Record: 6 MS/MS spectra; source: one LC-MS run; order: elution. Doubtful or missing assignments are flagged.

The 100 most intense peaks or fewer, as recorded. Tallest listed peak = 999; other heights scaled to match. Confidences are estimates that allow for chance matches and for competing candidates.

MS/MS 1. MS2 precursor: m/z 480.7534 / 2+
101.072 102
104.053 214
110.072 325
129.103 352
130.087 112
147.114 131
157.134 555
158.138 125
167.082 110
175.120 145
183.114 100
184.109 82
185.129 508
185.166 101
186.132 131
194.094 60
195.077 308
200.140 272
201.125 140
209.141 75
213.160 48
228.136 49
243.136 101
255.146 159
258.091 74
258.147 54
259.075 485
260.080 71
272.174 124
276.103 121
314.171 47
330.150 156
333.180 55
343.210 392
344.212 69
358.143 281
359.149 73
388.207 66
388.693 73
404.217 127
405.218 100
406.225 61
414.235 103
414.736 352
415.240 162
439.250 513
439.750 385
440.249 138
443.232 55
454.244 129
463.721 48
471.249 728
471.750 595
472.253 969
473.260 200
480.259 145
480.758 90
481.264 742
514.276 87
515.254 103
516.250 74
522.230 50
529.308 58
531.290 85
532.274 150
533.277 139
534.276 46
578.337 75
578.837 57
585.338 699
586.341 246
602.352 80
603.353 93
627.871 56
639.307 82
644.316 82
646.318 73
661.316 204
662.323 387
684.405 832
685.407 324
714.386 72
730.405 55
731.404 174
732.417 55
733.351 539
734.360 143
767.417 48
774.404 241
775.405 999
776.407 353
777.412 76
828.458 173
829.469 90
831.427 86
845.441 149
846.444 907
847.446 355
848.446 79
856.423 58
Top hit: QM[Oxidation]VIEAPR at M+1 [90%]
Mods: oxidation on M2
Monoisotopic mass: 958.4906 Da
Matched intensity: 34%
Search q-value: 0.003
Order taken from the database: Q1-M2
Matched peaks: 175.120 y1, 272.174 y2, 343.210 y3, 472.253 y4, 585.338 y5, 684.405 y6, 276.103 b2, 255.146 y2-NH3, 454.244 y4-H2O, 258.091 b2-H2O, 259.075 b2-NH3, 358.143 b3-NH3, 101.072 a1, 471.249 prec-H2O 2+, 314.171 internal-IEA, 104.053 imm. M, 260.080 b2-NH3 13C, 344.212 y3 13C, 359.149 b3-NH3 13C, 471.750 prec-H2O 2+ 13C, 473.260 y4 13C, 586.341 y5 13C, 685.407 y6 13C

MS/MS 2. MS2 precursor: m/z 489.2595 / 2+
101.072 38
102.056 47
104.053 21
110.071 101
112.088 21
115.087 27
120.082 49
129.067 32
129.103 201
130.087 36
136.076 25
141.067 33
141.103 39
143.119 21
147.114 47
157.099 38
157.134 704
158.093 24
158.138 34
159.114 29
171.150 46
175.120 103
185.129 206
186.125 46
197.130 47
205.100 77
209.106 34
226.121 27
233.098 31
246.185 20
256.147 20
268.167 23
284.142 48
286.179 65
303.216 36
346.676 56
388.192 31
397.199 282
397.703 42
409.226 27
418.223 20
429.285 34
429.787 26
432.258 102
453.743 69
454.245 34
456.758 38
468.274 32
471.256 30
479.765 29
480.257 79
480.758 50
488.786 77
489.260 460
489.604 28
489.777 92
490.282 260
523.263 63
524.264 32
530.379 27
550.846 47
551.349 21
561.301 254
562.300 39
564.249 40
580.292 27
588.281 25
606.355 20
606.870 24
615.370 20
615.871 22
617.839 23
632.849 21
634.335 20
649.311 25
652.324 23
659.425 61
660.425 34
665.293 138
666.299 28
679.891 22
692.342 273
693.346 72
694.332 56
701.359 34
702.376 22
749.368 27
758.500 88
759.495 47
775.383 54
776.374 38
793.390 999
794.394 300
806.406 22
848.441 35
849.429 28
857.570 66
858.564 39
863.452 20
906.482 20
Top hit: AITMEERK [99%]
Mods: none
Monoisotopic mass: 976.5012 Da
Matched intensity: 63%
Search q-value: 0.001
Order taken from the database: none
Matched peaks: 147.114 y1, 303.216 y2, 432.258 y3, 561.301 y4, 692.342 y5, 346.676 y5 2+, 793.390 y6, 397.199 y6 2+, 906.482 y7, 453.743 y7 2+, 185.129 b2, 286.179 b3, 129.103 y1-H2O, 130.087 y1-NH3, 775.383 y6-H2O, 776.374 y6-NH3, 388.192 y6-H2O 2+, 268.167 b3-H2O, 157.134 a2, 480.257 prec-H2O 2+, 489.260 prec 2+, 205.100 internal-TM-CO, 233.098 internal-TM, 102.056 imm. E, 104.053 imm. M, 112.088 imm. R-NH3, 158.138 a2 13C, 397.703 y6 2+ 13C, 454.245 y7 2+ 13C, 480.758 prec-H2O 2+ 13C, 562.300 y4 13C, 693.346 y5 13C, 794.394 y6 13C

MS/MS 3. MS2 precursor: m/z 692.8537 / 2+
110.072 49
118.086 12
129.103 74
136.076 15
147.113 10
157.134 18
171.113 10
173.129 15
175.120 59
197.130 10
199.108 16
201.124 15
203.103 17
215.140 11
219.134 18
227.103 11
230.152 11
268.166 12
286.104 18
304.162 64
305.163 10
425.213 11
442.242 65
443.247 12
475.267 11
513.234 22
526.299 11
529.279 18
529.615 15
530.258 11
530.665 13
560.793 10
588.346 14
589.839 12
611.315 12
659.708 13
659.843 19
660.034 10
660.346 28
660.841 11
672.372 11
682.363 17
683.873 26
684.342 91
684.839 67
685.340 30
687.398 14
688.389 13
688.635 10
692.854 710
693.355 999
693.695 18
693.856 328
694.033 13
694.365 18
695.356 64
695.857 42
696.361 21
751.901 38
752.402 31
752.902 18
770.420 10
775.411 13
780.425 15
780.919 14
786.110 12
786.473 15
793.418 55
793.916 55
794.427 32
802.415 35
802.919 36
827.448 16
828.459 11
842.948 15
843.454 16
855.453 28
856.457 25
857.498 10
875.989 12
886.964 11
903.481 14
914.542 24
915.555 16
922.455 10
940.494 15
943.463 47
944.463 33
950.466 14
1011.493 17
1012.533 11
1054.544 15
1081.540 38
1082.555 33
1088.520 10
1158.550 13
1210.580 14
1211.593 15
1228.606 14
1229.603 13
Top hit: RLGDVAGWPEER [99%]
Mods: none
Monoisotopic mass: 1383.6895 Da
Matched intensity: 65%
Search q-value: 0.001
Order taken from the database: L2-D4, V5-W8, P9-E10
Matched peaks: 175.120 y1, 304.162 y2, 530.258 y4, 943.463 y8, 1228.606 y11, 442.242 b4, 855.453 b8, 1081.540 b10, 1210.580 b11, 513.234 y4-NH3, 1211.593 y11-NH3, 425.213 b4-NH3, 684.342 prec-NH3 2+, 692.854 prec 2+, 305.163 y2 13C, 443.247 b4 13C, 684.839 prec-NH3 2+ 13C, 685.340 prec-NH3 2+ 13C2, 693.355 prec 2+ 13C, 693.856 prec 2+ 13C2, 856.457 b8 13C, 944.463 y8 13C, 1229.603 y11 13C

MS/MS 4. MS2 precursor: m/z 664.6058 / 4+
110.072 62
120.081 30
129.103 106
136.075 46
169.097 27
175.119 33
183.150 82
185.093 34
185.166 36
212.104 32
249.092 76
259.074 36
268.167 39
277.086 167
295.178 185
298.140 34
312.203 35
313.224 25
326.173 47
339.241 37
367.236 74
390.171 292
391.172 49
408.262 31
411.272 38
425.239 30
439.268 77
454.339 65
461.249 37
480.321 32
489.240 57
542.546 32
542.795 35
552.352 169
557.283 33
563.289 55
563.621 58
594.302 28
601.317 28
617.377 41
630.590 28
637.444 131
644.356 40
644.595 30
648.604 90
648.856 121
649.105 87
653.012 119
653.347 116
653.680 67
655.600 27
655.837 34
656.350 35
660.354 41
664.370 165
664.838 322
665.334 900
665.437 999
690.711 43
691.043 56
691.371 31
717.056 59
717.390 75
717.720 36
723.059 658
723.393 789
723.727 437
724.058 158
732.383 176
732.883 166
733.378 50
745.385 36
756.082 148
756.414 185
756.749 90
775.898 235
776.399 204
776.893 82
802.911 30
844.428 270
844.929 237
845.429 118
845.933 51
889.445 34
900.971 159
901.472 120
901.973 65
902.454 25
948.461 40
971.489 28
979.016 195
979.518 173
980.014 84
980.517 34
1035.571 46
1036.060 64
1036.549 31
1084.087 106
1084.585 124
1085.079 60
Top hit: MELIPIGVIHSPYRVPGEAPHQGR at M+2 [90%]
Mods: none
Monoisotopic mass: 2652.3959 Da
Matched intensity: 50%
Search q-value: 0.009
Order taken from the database: M1-I4, G7-V8, Y13-V15, P16-G23
Matched peaks: 175.119 y1, 948.461 y9, 732.383 y13 2+, 775.898 y14 2+, 844.428 y15 2+, 563.289 y15 3+, 900.971 y16 2+, 979.016 y18 2+, 653.012 y18 3+, 1035.571 y19 2+, 690.711 y19 3+, 1084.087 y20 2+, 723.059 y20 3+, 644.356 b12 2+, 268.167 internal-PIG, 298.140 internal-EAP, 367.236 internal-PIGV, 480.321 internal-PIGVI, 617.377 internal-PIGVIH, 110.072 imm. H, 136.075 imm. Y, 563.621 y15 3+ 13C, 653.347 y18 3+ 13C, 653.680 y18 3+ 13C2, 691.043 y19 3+ 13C, 691.371 y19 3+ 13C2, 723.393 y20 3+ 13C, 723.727 y20 3+ 13C2, 724.058 y20 3+ 13C3, 732.883 y13 2+ 13C, 733.378 y13 2+ 13C2, 776.399 y14 2+ 13C, 776.893 y14 2+ 13C2, 844.929 y15 2+ 13C, 845.429 y15 2+ 13C2, 845.933 y15 2+ 13C3, 901.472 y16 2+ 13C, 901.973 y16 2+ 13C2, 979.518 y18 2+ 13C, 980.014 y18 2+ 13C2, 980.517 y18 2+ 13C3, 1084.585 y20 2+ 13C, 1085.079 y20 2+ 13C2

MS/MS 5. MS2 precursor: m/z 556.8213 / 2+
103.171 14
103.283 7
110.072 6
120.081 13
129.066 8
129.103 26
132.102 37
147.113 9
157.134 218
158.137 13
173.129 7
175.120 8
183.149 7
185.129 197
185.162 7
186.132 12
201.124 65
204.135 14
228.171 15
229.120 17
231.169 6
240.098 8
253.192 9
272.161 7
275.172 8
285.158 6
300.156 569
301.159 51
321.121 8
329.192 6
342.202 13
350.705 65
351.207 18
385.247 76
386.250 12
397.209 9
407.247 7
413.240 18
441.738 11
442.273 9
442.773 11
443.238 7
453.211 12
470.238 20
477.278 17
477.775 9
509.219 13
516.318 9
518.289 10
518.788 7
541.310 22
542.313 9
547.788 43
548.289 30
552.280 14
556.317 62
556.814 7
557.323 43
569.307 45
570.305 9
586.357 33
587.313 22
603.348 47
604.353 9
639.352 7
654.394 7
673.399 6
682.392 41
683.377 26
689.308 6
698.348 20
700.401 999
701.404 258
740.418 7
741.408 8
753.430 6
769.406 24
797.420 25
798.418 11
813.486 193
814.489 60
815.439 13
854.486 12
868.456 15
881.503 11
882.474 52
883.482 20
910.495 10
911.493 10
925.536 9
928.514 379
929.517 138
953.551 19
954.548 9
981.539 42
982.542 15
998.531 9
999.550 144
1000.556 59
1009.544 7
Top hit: LADLPSREVL [99%]
Mods: none
Monoisotopic mass: 1111.6237 Da
Matched intensity: 84%
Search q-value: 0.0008
Order taken from the database: none
Matched peaks: 132.102 y1, 231.169 y2, 516.318 y4, 603.348 y5, 700.401 y6, 350.705 y6 2+, 813.486 y7, 407.247 y7 2+, 928.514 y8, 999.550 y9, 185.129 b2, 300.156 b3, 413.240 b4, 753.430 b7, 882.474 b8, 441.738 b8 2+, 981.539 b9, 342.202 y3-H2O, 682.392 y6-H2O, 683.377 y6-NH3, 910.495 y8-H2O, 157.134 a2, 272.161 a3, 385.247 a4, 953.551 a9, 201.124 internal-DL-CO, 229.120 internal-DL, 397.209 internal-ADLP, 470.238 internal-PSRE, 569.307 internal-PSREV, 158.137 a2 13C, 186.132 b2 13C, 301.159 b3 13C, 351.207 y6 2+ 13C, 386.250 a4 13C, 570.305 internal-PSREV 13C, 604.353 y5 13C, 701.404 y6 13C, 814.489 y7 13C, 883.482 b8 13C, 911.493 y8-H2O 13C, 929.517 y8 13C, 954.548 a9 13C, 982.542 b9 13C, 1000.556 y9 13C

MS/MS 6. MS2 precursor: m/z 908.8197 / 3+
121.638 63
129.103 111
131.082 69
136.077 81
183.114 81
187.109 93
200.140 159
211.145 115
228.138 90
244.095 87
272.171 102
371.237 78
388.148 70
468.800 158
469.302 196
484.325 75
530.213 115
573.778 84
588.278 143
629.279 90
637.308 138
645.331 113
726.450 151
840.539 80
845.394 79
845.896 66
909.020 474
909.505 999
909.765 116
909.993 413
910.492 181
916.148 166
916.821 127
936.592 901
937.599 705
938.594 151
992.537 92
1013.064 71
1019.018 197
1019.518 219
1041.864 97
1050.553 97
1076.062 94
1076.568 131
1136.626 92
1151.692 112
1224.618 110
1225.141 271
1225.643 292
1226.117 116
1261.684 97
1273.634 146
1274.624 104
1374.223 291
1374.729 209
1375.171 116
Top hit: unassigned

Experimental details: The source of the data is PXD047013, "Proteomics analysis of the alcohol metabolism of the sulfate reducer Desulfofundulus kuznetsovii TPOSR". Sample species: Desulfofundulus sp. TPOSR. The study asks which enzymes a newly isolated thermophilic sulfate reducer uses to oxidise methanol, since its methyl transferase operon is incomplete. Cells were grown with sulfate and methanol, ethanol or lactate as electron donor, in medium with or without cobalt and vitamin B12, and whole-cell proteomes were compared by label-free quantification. Sample conditions: strain: TPOSR (DSM 110707); genome: GCF_011393055.1; material: cells; treatment: lactate (20 mM) as electron donor; time: mid-exponential phase. Enzymatic digestion was performed using trypsin. The fragmentation method was HCD, and the measurements were made on Orbitrap Exploris 480.